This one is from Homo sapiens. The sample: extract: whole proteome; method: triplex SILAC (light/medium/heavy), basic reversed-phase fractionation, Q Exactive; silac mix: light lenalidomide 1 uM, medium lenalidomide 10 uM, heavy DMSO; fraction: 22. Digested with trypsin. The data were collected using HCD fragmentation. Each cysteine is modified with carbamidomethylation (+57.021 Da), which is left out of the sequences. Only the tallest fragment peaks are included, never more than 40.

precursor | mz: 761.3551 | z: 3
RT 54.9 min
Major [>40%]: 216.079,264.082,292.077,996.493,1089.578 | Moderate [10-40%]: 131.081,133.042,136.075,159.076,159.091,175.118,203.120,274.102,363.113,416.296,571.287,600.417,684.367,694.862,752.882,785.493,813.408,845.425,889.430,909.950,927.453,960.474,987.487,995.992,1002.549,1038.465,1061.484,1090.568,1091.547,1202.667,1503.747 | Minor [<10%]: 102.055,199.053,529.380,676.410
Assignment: CMATESVDGELSGCNAAILKR (prob. 99%)
Calculated mass: 2281.0501 Da | Error: -2.9 ppm | Bond coverage: 14 of 20 | Protein's organism: Homo sapiens | Residues whose order the peaks leave open: C1-M2, S6-V7, G9-E10, G13-C14, N15-A16, L19-K20
Peak identities:
m/z 102.055: Imm-E
m/z 133.042: a1
m/z 175.118: y1
m/z 264.082: a2
m/z 292.077: b2
m/z 363.113: b3
m/z 416.296: y3
m/z 529.380: y4
m/z 600.417: y5
m/z 694.862: y13(2+)
m/z 785.493: y7
m/z 845.425: y16(2+)
m/z 909.950: y17(2+)
m/z 960.474: y18(2+)
m/z 987.487: y19-17(2+)
m/z 995.992: y19(2+)
m/z 996.493: y19(2+) M+1
m/z 1002.549: y9
m/z 1089.578: y10
m/z 1202.667: y11
m/z 1503.747: y14